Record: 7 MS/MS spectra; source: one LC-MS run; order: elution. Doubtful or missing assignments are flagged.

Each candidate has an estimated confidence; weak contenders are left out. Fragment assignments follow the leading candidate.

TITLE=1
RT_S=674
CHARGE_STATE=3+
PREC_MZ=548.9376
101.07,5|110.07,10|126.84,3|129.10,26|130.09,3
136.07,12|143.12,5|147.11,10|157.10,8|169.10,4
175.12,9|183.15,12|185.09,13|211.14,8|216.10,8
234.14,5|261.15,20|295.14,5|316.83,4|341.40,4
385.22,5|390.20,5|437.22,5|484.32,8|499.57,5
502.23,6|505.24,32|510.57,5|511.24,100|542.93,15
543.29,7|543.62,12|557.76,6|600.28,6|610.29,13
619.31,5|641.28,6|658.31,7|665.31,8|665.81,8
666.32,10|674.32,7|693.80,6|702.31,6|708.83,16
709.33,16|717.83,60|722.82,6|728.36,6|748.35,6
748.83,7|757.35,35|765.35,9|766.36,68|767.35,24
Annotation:
mz,ion
147.11,y1
261.15,y2
390.20,y3
610.29,y10 2+
674.32,y11 2+
717.83,y12 2+
766.36,y13 2+
511.24,y13 3+
211.14,b2
129.10,y1-H2O
130.09,y1-NH3
437.22,y7-H2O 2+
665.31,y11-H2O 2+
665.81,y11-NH3 2+
708.83,y12-H2O 2+
757.35,y13-H2O 2+
183.15,a2
542.93,precursor-H2O 3+
157.10,internal-PS-CO
185.09,internal-PS
216.10,internal-SQ
641.28,internal-PSQAQE
101.07,Q immonium
110.07,H immonium
136.07,Y immonium
666.32,y11-NH3 2+ isotope
709.33,y12-H2O 2+ isotope
Best hit: IPSQAQEYGH(+15.99)KENK
Chance of being right: 0.70
Runners-up: n/a

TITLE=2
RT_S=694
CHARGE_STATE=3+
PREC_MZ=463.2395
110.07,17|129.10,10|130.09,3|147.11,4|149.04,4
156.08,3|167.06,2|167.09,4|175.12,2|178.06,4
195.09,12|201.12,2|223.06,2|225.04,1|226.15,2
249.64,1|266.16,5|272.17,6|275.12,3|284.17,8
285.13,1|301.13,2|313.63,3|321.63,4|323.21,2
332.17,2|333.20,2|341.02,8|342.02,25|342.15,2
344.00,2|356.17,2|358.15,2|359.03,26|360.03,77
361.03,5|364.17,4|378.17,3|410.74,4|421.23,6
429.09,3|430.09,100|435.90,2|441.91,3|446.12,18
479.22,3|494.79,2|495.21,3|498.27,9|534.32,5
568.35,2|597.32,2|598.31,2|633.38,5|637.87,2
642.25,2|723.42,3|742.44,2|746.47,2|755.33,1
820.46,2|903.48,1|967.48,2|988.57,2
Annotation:
mz,ion
147.11,y1
284.17,y2
421.23,y3
534.32,y4
633.38,y5
746.47,y6
597.32,y9 2+
195.09,b2
342.15,b3
495.21,b4
642.25,b5
321.63,b5 2+
755.33,b6
378.17,b6 2+
967.48,b8
129.10,y1-H2O
130.09,y1-NH3
266.16,y2-H2O
167.09,a2
441.91,precursor-CH4SO 3+
110.07,H immonium
Best hit: GHFH(+15.99)M(+15.99)IVIHHK
Chance of being right: 0.70
Runners-up: n/a

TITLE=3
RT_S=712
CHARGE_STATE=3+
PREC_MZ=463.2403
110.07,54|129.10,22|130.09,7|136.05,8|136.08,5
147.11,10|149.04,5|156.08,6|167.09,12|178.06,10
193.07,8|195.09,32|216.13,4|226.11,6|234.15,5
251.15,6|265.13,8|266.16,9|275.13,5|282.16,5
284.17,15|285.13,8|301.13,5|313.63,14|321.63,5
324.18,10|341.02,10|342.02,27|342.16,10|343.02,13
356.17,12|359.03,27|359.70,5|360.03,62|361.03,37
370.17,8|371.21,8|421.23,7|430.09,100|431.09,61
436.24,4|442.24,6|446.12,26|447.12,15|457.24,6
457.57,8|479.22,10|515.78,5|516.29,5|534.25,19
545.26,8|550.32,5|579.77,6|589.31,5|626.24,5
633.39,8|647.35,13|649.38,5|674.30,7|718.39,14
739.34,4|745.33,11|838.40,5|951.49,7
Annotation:
mz,ion
147.11,y1
284.17,y2
649.38,y5
195.09,b2
342.16,b3
479.22,b4
626.24,b5
313.63,b5 2+
739.34,b6
370.17,b6 2+
838.40,b7
951.49,b8
129.10,y1-H2O
130.09,y1-NH3
266.16,y2-H2O
167.09,a2
457.24,precursor-H2O 3+
457.57,precursor-NH3 3+
545.26,internal-FHM(+15.99)I
110.07,H immonium
Best hit: GHFHM(+15.99)IVIH(+15.99)HK
Chance of being right: 0.70
Runners-up: n/a

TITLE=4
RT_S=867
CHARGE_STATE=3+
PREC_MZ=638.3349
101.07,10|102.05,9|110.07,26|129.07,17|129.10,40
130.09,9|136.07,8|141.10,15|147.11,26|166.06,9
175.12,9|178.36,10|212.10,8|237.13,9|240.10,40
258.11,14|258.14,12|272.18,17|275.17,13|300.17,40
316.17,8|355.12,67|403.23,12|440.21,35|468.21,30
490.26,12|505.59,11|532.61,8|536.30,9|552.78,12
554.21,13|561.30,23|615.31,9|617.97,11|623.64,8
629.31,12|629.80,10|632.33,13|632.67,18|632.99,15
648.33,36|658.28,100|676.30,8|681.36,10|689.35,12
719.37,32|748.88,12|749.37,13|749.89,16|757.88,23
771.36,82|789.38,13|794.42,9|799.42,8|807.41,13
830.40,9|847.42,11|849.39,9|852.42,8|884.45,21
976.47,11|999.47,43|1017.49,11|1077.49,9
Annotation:
mz,ion
147.11,y1
275.17,y2
403.23,y4
490.26,y5
561.30,y6
648.33,y7
719.37,y8
847.42,y9
976.47,y10
552.78,y11 2+
681.36,y14 2+
749.89,y15 2+
799.42,y16 2+
316.17,b2
129.10,y1-H2O
130.09,y1-NH3
258.14,y2-NH3
830.40,y9-NH3
632.33,precursor-H2O 3+
632.67,precursor-NH3 3+
101.07,Q immonium
102.05,E immonium
110.07,H immonium
Best hit: LW(+15.99)VHGLSKEQASASGAQK
Chance of being right: 0.35
Runners-up: LWVH(+15.99)GLSKEQASASGAQK, 0.30
These differ only in where the modification sits.

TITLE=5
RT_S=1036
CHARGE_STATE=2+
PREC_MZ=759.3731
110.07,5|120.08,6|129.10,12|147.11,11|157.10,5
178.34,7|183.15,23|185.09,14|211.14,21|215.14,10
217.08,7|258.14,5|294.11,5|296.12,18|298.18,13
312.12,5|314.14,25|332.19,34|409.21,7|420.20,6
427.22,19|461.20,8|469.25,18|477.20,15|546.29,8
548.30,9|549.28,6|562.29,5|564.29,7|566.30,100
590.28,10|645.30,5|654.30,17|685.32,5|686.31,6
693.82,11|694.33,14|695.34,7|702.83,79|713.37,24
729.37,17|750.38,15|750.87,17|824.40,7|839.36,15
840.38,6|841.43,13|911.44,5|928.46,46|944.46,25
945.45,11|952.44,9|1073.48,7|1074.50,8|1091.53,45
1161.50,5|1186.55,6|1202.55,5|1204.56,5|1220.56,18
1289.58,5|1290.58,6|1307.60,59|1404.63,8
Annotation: none
Best hit: no confident match

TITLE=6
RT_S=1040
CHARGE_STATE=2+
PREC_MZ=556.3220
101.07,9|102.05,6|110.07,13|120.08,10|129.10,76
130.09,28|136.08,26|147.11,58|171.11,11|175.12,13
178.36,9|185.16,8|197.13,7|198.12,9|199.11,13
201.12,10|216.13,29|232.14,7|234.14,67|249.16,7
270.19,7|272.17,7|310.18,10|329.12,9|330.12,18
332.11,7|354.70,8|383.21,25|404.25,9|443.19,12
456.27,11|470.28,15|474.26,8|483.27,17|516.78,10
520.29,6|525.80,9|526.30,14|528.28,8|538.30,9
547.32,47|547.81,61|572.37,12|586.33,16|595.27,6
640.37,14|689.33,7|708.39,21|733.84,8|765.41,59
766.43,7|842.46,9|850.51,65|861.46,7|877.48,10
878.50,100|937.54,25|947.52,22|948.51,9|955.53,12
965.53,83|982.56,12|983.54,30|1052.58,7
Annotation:
mz,ion
147.11,y1
234.14,y2
404.25,y4
640.37,y6
842.46,y7
955.53,y8
270.19,b2
708.39,b5
354.70,b5 2+
765.41,b6
383.21,b6 2+
878.50,b7
965.53,b8
483.27,b8 2+
129.10,y1-H2O
130.09,y1-NH3
216.13,y2-H2O
861.46,b7-NH3
947.52,b8-H2O
948.51,b8-NH3
474.26,b8-H2O 2+
850.51,a7
937.54,a8
547.32,precursor-H2O 2+
547.81,precursor-NH3 2+
171.11,internal-GL
201.12,internal-LS
110.07,H immonium
Best hit: RLW(+15.99)VHGLSK
Chance of being right: 0.45
Runners-up: RLWVH(+15.99)GLSK, 0.30
These differ only in where the modification sits.

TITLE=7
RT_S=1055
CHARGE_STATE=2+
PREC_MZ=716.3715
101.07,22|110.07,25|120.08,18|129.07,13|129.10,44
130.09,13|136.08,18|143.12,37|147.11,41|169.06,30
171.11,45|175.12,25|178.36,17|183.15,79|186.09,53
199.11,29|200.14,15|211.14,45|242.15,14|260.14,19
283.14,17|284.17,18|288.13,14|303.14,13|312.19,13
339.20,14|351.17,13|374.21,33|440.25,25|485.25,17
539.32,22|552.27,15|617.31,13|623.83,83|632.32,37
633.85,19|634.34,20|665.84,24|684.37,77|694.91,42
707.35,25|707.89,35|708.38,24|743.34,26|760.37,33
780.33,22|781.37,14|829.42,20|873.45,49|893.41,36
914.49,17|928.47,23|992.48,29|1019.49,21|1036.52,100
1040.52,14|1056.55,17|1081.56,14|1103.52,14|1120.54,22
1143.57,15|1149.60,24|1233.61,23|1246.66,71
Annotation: none
Best hit: unidentified

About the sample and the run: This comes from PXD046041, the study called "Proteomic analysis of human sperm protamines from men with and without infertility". The analysed material came from Homo sapiens. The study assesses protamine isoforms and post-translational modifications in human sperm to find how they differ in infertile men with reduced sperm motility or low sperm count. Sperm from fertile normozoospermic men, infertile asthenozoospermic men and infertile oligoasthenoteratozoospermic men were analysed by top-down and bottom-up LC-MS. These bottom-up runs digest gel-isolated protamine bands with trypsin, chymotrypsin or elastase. Sample details: material: sperm; extract: acid-extracted protamines, gel bands of protamine 1 and 2. Digestion protease: trypsin. Data acquired on Orbitrap Fusion Lumos.